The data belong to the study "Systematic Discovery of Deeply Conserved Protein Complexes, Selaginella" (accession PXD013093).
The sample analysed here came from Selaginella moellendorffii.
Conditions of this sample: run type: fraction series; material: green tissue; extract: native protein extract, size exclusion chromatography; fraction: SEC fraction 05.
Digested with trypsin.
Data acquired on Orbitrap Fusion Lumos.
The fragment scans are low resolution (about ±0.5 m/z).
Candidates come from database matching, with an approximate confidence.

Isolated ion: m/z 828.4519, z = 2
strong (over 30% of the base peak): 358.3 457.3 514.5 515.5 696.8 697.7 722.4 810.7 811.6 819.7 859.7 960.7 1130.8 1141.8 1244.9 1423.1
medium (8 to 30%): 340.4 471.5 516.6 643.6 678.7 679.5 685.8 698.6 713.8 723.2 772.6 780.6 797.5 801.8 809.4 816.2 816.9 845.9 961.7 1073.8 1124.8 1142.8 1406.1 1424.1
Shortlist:
1. VLAGANGLTSEQPAISK: 99%
Modified residues: none; Elemental formula: C71H122N20O25; Mass error: +0.1 ppm; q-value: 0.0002; Precursor neutral mass: 1654.889 Da; Stretches of unproven order: V1-L2, A3-A5, P13-I15, S16-K17
Assigned peaks: 960.7 y9 | 515.5 y5 | 1141.8 b12 | 1423.1 b15 | 722.4 y15^2 | 859.7 y8 | 1130.8 y11 | 1244.9 y12 | 819.7 prec-18^2 | 961.7 y9 iso1 | 713.8 y15-18^2 | 679.5 b8-17 | 772.6 y7 | 643.6 y6 | 1142.8 b12 iso1 | 1124.8 b12-17 | 780.6 b9-17 | 516.6 y5 iso1 | 1424.1 b15 iso1 | 797.5 b9 | 1073.8 y10